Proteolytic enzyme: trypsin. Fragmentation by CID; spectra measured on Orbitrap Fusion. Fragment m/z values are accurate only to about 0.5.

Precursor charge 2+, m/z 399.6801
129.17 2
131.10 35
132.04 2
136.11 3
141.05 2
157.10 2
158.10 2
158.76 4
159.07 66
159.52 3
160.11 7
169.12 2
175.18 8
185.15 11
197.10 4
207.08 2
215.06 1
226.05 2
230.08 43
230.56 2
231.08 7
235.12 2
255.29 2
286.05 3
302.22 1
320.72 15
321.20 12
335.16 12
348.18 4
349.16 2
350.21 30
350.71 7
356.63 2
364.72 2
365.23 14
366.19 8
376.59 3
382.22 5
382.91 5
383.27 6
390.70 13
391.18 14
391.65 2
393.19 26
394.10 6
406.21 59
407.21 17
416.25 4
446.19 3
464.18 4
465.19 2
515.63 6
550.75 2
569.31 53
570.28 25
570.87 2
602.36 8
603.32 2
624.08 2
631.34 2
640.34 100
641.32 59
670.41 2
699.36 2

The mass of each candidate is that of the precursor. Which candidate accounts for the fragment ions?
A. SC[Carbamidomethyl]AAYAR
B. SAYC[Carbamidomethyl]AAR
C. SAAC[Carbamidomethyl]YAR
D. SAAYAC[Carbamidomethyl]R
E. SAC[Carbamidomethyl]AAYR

D, peptide SAAYAC[Carbamidomethyl]R.

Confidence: confident
Fragment matches:
m/z 175.18: y1
m/z 335.16: y2
m/z 406.21: y3
m/z 569.31: y4
m/z 640.34: y5
m/z 320.72: y5²⁺
m/z 159.07: b2
m/z 230.08: b3
m/z 393.19: b4
m/z 464.18: b5
m/z 141.05: b2-H2O
m/z 446.19: b5-H2O
m/z 131.10: a2
m/z 365.23: a4
m/z 390.70: precursor-H2O²⁺
m/z 136.11: Y immonium
m/z 394.10: b4 M+1
m/z 407.21: y3 M+1
m/z 465.19: b5 M+1
m/z 570.28: y4 M+1